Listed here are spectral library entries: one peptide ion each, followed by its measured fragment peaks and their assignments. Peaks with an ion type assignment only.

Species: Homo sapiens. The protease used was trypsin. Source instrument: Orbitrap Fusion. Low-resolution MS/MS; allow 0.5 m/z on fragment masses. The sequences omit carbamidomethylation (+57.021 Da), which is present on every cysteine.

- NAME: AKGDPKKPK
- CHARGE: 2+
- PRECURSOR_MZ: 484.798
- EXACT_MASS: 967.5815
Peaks
129.06|23[y1-H2O] 147.12|14[y1] 183.16|19[b2-NH3] 229.07|100[a3] 239.16|16[b3-H2O] 257.12|77[b3]
363.32|23[b7++] 372.19|30[y3 or b4] 385.38|30[y7++] 469.26|15[b5] 597.37|90[y5] 598.37|25[y5 13C]
725.37|25[b7]
Confidence in the match: 99%